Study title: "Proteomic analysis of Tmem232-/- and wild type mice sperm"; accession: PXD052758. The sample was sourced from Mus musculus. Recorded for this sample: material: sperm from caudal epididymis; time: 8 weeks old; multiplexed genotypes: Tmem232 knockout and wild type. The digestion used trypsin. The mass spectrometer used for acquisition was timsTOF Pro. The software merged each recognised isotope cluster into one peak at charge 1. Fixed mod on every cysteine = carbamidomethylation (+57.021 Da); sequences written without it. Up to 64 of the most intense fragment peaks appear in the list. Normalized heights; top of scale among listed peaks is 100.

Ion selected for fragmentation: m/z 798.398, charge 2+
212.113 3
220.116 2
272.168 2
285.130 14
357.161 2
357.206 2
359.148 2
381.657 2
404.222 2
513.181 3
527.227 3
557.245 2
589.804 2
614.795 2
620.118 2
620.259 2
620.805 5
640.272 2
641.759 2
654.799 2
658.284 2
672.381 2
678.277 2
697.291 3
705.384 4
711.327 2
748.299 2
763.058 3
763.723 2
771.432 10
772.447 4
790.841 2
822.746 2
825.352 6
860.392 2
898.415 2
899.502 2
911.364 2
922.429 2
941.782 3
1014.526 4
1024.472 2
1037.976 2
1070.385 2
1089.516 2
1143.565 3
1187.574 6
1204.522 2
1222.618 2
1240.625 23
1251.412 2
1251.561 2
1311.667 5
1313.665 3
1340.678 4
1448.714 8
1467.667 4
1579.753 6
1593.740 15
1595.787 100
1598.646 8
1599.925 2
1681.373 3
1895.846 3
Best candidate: FHAPEDQPPVMVTK
Certainty: 99%
Calculated mass: 1594.7814 Da
Backbone bonds with an ion: 7 of 13
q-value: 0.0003
Species: Mus musculus
Precursor neutral mass: 1594.781 Da
Fragment ions: b2 at 285.130, y11++ at 620.805, b6 at 697.291, y7 at 771.432, b7 at 825.352, y8 at 899.502, y9 at 1014.526, y10 at 1143.565, y11-H2O at 1222.618, y11 at 1240.625, y12 at 1311.667, y13 at 1448.714, parent at 1595.787